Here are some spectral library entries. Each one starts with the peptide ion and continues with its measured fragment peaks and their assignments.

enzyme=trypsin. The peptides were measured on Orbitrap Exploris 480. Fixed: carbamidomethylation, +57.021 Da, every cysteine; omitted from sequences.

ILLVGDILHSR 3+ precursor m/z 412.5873
picco 110.071: 23 "imm. H"
picco 120.081: 20
picco 129.102: 10 "int(VG-CO)"
picco 156.077: 13
picco 157.097: 10 "int(VG)"
picco 175.119: 24 "y1"
picco 185.165: 188 "int(LV-CO)"
picco 199.181: 311 "a2"
picco 201.123: 14
picco 213.160: 44 "int(LV)"
picco 227.176: 150 "b2"
picco 262.152: 37 "y2"
picco 272.124: 42 "int(VGD)"
picco 286.140: 28 "int(GDI)"
picco 313.194: 19 "y5++"
picco 357.213: 21
picco 382.185: 18 "y3-NH3"
picco 384.296: 19
picco 385.209: 17 "int(LVGD)"
picco 404.181: 12
picco 512.294: 197 "y4"
picco 536.283: 11
picco 622.301: 14
picco 623.313: 10
picco 625.378: 192 "y5"
picco 627.245: 23
picco 639.431: 20
picco 740.405: 106 "y6"
picco 779.420: 12 "y7-H2O"
picco 780.404: 41 "y7-NH3"
picco 797.426: 999 "y7"
picco 896.494: 425 "y8"
picco 1009.587: 39 "y9"
P(correct): 0.99

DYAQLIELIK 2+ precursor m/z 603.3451
picco 129.102: 31 "y1-H2O"
picco 130.086: 52 "y1-NH3"
picco 136.076: 130 "imm. Y"
picco 147.113: 103 "y1"
picco 183.077: 30
picco 199.181: 29 "int(LI-CO)"
picco 200.103: 95 "int(AQ)"
picco 206.081: 26
picco 227.176: 37 "int(LI)"
picco 233.093: 46
picco 242.150: 26 "int(QL)"
picco 243.134: 77 "int(IE)"
picco 251.103: 999 "a2"
picco 260.197: 63 "y2"
picco 279.098: 359 "b2"
picco 313.187: 65 "int(AQL)"
picco 338.208: 32 "int(LIE-H2O)"
picco 350.135: 96 "b3"
picco 356.218: 177 "int(LIE)"
picco 373.281: 92 "y3"
picco 441.307: 28
picco 467.249: 61
picco 469.302: 100 "int(LIEL)"
picco 478.193: 35 "b4"
picco 484.276: 61 "int(QLIE)"
picco 484.314: 26 "y4-H2O"
picco 502.324: 173 "y4"
picco 555.313: 68
picco 580.334: 39
picco 591.276: 37 "b5"
picco 597.360: 45
picco 615.407: 241 "y5"
picco 668.397: 78
picco 728.491: 378 "y6"
picco 838.542: 95 "y7-H2O"
picco 839.524: 192 "y7-NH3"
picco 856.549: 217 "y7"
picco 892.552: 47
picco 910.563: 27 "y8-NH3"
picco 927.586: 396 "y8"
P(correct): 0.99